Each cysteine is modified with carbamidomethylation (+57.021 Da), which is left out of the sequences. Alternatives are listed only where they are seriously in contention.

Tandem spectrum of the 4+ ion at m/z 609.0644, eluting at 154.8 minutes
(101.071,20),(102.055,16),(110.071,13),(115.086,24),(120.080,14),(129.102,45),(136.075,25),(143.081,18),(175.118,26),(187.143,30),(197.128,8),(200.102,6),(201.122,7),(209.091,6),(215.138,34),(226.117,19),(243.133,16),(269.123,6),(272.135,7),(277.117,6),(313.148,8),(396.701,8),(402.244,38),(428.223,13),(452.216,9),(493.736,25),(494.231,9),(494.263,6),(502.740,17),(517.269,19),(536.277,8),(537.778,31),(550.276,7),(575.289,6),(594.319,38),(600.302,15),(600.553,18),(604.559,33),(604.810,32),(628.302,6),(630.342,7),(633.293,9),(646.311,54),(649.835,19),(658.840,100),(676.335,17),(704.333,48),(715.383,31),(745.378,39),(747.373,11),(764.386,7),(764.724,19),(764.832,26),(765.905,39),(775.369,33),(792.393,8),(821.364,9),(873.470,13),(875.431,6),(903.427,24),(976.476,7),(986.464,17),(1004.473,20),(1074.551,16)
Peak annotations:
m/z 175.12: y1
m/z 402.24: y3
m/z 517.27: y4
m/z 646.31: y5
m/z 745.38: y6
m/z 873.47: y7
m/z 494.26: y8²⁺
m/z 1074.55: y9
m/z 537.78: y9²⁺
m/z 594.32: y10²⁺
m/z 658.84: y11²⁺
m/z 715.38: y12²⁺
m/z 765.91: y13²⁺
m/z 764.39: y19³⁺
m/z 143.08: b2
m/z 428.22: b4
m/z 575.29: b5
m/z 704.33: b6
m/z 775.37: b7
m/z 903.43: b8
m/z 452.22: b8²⁺
m/z 1004.47: b9
m/z 502.74: b9²⁺
m/z 272.14: y2-NH3
m/z 628.30: y5-H2O
m/z 649.84: y11-H2O²⁺
m/z 986.46: b9-H2O
m/z 493.74: b9-H2O²⁺
m/z 494.23: b9-NH3²⁺
m/z 550.28: b10-H2O²⁺
m/z 115.09: a2
m/z 676.34: a6
m/z 747.37: a7
m/z 875.43: a8
m/z 976.48: a9
m/z 604.56: prec-H2O⁴⁺
m/z 604.81: prec-NH3⁴⁺
m/z 187.14: int. TI-CO
m/z 197.13: int. TI-H2O
m/z 200.10: int. AQ
m/z 201.12: int. LS
m/z 215.14: int. TI
m/z 243.13: int. IE
m/z 277.12: int. FE
m/z 101.07: imm Q
m/z 102.06: imm E
m/z 120.08: imm F
Peptide call: AAERFEAQTIELSNKVEDLNR
Match confidence: 0.99
PTMs: none
Chemical formula: C103H169N31O37
Theoretical neutral mass: 2432.2296 Da
Mass error: -0.4 ppm
Share of listed intensity explained: 80%
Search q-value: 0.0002
From protein: Paramyosin (Bma-unc-15, A0A4E9FKB1)
Protein positions: 180-200
Species: Brugia malayi

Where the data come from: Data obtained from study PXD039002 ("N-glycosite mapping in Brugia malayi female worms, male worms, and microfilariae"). The sample was taken from Brugia malayi. Recorded for this sample: material: whole worms; time: adult male; treatment: PNGase F deglycosylation in 18O water; extract: total tryptic peptides (no enrichment). Proteolysis was carried out with trypsin. The spectra were recorded on Q Exactive.